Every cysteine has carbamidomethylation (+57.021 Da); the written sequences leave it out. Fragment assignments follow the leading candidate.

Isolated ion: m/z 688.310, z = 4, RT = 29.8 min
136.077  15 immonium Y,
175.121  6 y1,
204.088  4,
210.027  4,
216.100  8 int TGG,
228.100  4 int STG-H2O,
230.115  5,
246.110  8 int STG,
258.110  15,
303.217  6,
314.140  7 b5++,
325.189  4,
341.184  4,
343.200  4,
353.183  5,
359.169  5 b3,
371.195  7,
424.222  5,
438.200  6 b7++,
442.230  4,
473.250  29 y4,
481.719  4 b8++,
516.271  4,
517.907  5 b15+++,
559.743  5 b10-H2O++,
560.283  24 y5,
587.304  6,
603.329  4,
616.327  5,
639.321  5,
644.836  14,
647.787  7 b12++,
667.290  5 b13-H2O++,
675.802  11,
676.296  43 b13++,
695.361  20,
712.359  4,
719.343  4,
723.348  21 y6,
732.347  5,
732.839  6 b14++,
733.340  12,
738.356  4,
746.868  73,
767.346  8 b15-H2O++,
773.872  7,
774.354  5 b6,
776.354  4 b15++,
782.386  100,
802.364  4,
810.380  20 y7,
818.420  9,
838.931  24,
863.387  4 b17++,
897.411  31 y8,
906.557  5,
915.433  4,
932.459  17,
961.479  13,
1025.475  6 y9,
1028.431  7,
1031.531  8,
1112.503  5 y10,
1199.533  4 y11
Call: RSN[+0.9840]MHFTSSSTGGLSSSQSSYSPSNR
Estimated confidence: probable
Mods: deamidation on N3
Chemical formula: C110H172N36O45S
Calculated monoisotopic mass: 2749.1998 Da
Cleavages seen: 17 of 25
Neutral mass: 2749.211 Da
Residues the ladder does not order: R1-N3, M4-H5, S9-G12, P23-N25

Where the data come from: Digestion enzyme: trypsin. Instrument: Orbitrap Exploris 480; fragmentation: HCD.